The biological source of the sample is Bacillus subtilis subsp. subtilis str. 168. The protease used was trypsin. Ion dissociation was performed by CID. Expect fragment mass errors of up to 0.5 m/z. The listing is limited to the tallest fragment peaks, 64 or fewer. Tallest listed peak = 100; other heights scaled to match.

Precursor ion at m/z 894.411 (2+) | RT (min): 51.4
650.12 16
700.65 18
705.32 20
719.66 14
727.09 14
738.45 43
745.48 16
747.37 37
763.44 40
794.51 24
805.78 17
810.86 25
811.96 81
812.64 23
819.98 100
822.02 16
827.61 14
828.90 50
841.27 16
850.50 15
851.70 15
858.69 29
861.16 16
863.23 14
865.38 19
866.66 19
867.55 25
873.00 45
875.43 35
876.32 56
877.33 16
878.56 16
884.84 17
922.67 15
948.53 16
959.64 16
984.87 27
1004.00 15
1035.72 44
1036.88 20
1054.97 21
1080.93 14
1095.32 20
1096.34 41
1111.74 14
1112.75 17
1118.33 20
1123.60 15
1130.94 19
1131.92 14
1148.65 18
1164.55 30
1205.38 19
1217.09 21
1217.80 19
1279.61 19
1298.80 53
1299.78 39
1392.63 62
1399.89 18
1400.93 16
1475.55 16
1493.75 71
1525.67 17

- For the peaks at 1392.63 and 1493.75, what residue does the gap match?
  The gap comes to 101.12. The residue that fits is threonine (T), residue mass 101.05.

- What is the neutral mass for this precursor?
  1786.807 Da, from (m/z − 1.00728) × 2.

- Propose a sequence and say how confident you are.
  - AEDFSDEKIEDLTYL [0.99]

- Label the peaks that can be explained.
  - b13, 1493.75
- b12, 1392.63
- b14(2+), 828.90
- b9, 1035.72
- b13(2+), 747.37
- b10, 1164.55
- b7 or y13(2+), 794.51
- b9 13C, 1036.88
- b11, 1279.61
- y7, 866.66
- y9, 1123.60

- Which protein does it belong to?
  UPF0435 protein YfkK (yfkK, O35019), residues 30 to 44.

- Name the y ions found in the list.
  y7 and y9.

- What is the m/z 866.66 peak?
  Ion: y7. m/z: 866.66. Corresponds to the last 7 residues (IEDLTYL), charge 1+.